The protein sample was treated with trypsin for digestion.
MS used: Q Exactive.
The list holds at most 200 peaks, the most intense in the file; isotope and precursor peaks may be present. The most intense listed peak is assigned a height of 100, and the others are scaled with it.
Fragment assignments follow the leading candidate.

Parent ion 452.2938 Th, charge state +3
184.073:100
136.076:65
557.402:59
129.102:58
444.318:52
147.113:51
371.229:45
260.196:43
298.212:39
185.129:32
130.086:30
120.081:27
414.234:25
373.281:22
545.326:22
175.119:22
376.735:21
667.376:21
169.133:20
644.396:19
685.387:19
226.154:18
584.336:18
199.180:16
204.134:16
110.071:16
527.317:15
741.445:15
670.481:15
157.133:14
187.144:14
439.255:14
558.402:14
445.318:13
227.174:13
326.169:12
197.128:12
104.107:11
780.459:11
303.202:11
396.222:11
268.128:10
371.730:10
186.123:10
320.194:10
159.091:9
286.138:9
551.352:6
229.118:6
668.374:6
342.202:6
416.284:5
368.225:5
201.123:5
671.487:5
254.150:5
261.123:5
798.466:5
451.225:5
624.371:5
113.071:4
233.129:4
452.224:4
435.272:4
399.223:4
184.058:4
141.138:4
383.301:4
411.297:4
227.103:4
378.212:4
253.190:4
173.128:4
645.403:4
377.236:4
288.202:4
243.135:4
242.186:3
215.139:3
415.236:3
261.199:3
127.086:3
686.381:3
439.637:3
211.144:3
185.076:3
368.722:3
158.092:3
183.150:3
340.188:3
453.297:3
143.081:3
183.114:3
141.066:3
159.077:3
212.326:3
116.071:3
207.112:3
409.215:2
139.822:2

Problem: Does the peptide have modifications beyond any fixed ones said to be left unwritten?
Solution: No, nothing to report.

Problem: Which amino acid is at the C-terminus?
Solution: K, lysine.

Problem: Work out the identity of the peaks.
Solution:
* 147.113 = y(1)
* 260.196 = y(2)
* 373.281 = y(3)
* 187.144 = y(3) 2+
* 444.318 = y(4)
* 557.402 = y(5)
* 670.481 = y(6)
* 226.154 = b(2)
* 414.234 = b(4)
* 527.317 = b(5)
* 584.336 = b(6)
* 685.387 = b(7)
* 798.466 = b(8)
* 129.102 = y(1)-H2O
* 130.086 = y(1)-NH3
* 242.186 = y(2)-H2O
* 396.222 = b(4)-H2O
* 667.376 = b(7)-H2O
* 780.459 = b(8)-H2O
* 268.128 = int(PST-H2O)
* 286.138 = int(PST)
* 298.212 = int(LLA)
* 399.223 = int(PSTI)
* 411.297 = int(LLAL)
* 261.199 = y(2) isotope
* 415.236 = b(4) isotope
* 445.318 = y(4) isotope
* 558.402 = y(5) isotope
* 668.374 = b(7)-H2O isotope
* 671.487 = y(6) isotope

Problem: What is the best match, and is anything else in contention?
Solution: KPSTIGTLLALLK 99%